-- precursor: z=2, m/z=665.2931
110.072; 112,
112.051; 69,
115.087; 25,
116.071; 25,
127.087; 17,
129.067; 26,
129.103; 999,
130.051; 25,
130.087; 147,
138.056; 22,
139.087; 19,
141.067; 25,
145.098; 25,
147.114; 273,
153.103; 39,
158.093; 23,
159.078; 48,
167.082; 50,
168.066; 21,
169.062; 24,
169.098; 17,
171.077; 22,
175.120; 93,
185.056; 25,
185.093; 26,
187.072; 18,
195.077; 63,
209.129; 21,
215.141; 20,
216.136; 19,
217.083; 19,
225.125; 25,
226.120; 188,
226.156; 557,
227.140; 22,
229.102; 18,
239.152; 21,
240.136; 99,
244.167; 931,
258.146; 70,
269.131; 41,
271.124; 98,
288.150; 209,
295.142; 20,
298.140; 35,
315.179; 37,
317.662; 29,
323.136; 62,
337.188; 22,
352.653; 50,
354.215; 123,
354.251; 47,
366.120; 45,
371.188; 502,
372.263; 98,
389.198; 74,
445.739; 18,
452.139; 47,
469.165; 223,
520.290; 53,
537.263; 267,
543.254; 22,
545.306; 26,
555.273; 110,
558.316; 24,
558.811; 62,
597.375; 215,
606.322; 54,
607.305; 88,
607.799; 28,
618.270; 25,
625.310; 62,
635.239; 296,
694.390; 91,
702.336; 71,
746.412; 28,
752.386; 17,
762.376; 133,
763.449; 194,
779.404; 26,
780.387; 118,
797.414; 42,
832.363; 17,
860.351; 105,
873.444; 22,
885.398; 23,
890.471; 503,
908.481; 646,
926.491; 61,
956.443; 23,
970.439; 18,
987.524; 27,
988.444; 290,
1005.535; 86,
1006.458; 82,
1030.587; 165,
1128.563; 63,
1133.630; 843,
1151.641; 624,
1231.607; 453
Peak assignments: 129.103 is y1-H2O | 130.087 is y1-NH3 | 147.114 is y1 | 226.156 is y2-H2O | 227.140 is y2-NH3 | 244.167 is y2 | 271.124 is b2-NH3 | 288.150 is b2 | 354.215 is PQK internal | 354.251 is y3-H2O | 371.188 is b3-H3PO4 | 372.263 is y3 | 452.139 is b3-NH3 | 469.165 is b3 | 543.254 is b9-H3PO4++ | 597.375 is y5 | 618.270 is PS[Phospho]PQK internal | 635.239 is b5-H3PO4 | 763.449 is y7-H3PO4 | 860.351 is b7-H3PO4 | 988.444 is b8-H3PO4
ID: MRT[Phospho]PS[Phospho]PQKPK - 0.99
Molecular formula: C50H90N16O20P2S
Calculated monoisotopic mass: 1328.5713 Da
Precursor mass error: +0.2 ppm
Matched intensity: 45%
Bonds covered: 6 of 9
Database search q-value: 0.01
Protein match: Cilia- and flagella-associated protein 126 (A0A913Y148)
Protein positions: 100-109
Order taken from the database: M1-R2, P4-S5, P6-Q7

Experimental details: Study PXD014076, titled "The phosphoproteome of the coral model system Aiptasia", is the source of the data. Taxon: Exaiptasia diaphana. Sample details: material: whole anemones; extract: TiO2 phosphopeptide enrichment after high pH fractionation. The proteins had been digested by trypsin. Processing: isotope clusters collapsed and converted to charge 1; other peaks left as measured.